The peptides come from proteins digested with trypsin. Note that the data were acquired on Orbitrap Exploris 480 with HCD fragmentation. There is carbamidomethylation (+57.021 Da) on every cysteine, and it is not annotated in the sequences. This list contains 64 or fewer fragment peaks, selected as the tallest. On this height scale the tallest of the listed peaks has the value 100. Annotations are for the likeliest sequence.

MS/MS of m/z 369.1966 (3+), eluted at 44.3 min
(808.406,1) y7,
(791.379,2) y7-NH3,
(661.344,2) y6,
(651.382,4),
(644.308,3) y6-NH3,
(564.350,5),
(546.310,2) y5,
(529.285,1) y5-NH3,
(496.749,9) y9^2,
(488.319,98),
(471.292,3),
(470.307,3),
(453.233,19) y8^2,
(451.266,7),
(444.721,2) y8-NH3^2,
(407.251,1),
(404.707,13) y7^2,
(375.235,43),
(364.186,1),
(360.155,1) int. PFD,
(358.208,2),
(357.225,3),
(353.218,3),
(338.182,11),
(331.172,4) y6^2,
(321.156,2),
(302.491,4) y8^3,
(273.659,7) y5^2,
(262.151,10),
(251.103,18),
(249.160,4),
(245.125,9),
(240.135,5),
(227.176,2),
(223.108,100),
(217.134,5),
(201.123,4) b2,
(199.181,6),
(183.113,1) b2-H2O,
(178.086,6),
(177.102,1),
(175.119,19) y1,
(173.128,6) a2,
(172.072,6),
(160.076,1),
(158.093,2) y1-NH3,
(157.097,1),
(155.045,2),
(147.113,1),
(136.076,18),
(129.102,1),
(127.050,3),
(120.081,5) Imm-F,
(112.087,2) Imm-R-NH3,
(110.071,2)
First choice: ISPFDASGRR [99%]
Modified residues: none
Chemical formula: C47H76N16O15
Explained intensity: 22%
Bond coverage: 6 of 9
Order not fixed by the main ion series: A6-R9